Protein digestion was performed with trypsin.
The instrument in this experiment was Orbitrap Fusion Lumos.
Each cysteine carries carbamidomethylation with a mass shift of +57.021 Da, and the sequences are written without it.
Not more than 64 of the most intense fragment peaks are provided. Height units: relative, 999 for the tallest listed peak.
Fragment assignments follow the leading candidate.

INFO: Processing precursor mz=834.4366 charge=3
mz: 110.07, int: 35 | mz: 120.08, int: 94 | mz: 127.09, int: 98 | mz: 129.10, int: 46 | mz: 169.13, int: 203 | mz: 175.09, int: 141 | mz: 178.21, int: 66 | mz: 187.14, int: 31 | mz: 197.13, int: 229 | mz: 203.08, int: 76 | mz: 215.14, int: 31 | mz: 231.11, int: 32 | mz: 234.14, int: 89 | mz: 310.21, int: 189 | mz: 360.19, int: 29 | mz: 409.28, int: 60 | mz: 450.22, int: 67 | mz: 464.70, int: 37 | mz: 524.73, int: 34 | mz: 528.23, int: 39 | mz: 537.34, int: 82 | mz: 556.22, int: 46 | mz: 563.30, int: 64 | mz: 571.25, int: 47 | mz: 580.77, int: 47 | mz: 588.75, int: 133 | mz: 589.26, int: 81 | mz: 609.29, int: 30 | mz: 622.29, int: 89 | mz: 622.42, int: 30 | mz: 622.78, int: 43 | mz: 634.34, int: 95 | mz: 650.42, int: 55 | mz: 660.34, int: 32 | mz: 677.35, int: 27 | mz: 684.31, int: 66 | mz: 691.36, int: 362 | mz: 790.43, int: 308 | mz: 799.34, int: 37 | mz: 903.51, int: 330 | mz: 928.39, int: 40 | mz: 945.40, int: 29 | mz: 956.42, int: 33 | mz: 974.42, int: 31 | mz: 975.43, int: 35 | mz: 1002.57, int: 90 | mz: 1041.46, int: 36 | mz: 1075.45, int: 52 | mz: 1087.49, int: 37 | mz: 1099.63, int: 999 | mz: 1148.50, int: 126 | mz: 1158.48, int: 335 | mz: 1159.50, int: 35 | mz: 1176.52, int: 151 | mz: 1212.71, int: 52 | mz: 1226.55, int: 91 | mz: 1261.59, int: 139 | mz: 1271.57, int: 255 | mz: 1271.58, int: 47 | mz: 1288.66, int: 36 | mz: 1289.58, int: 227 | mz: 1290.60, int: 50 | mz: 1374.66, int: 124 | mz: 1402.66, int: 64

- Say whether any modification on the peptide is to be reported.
  None.

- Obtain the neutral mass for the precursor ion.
  From (m/z − 1.00728) × 3 we get 2500.288 Da.

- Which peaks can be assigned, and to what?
  y11 at 1099.63 | y7 at 691.36 | b10-H2O at 1158.48 | y9 at 903.51 | y8 at 790.43 | b11-H2O at 1271.57 | int(PV) at 197.13 | b11 at 1289.58 | int(PV-CO) at 169.13 | int(IPV) at 310.21 | b10 at 1176.52 | a2 at 175.09 | a11 at 1261.59 | b10^2+ at 588.75 | a10 at 1148.50 | a12 at 1374.66 | y6 at 634.34 | immonium F at 120.08 | y10 at 1002.57 | y2 at 234.14 | int(PVLVGA) at 537.34 | b2 at 203.08 | y4 at 450.22 | b6 at 684.31 | b12 at 1402.66 | y5 at 563.30 | int(PVLV) at 409.28 | b9 at 1075.45 | y12 at 1212.71 | b5 at 556.22 | y1-H2O at 129.10 | b8 at 928.39 | a5 at 528.23 | b8^2+ at 464.70 | b7 at 799.34 | immonium H at 110.07 | int(TI) at 215.14 | int(TI-CO) at 187.14

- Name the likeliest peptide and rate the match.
  * AMESHKDEFTIIPVLVGALSESK	0.99